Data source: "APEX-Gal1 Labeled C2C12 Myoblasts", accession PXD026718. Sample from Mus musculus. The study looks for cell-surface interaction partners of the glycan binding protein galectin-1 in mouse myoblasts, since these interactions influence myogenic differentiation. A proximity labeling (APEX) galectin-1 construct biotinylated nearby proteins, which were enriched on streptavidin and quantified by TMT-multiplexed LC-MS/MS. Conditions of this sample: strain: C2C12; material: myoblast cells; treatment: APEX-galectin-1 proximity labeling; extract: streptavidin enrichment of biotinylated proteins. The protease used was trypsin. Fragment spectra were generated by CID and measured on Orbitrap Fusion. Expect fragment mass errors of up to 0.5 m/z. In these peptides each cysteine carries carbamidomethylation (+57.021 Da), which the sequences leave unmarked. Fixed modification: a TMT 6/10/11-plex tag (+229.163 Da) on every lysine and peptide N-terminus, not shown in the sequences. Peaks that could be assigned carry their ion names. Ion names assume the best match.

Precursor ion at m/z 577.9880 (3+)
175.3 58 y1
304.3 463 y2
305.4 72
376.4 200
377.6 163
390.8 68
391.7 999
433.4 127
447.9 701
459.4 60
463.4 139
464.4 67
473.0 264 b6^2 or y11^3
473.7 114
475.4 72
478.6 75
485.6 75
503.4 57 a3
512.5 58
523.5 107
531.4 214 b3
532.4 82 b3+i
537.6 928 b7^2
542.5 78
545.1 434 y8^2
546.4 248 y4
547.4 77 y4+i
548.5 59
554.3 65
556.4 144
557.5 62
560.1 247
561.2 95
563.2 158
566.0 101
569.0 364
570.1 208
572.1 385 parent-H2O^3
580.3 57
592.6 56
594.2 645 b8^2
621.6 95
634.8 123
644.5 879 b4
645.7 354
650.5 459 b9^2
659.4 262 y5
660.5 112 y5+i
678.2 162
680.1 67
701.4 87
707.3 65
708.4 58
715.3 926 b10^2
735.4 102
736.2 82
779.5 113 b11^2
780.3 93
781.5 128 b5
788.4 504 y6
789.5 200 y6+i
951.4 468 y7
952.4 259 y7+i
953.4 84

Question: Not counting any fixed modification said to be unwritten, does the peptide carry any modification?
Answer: No.

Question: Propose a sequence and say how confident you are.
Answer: STIIHYEILEER, probability 99%

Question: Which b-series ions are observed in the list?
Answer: b3, b4, b5, b7, b8, b9, b10 and b11.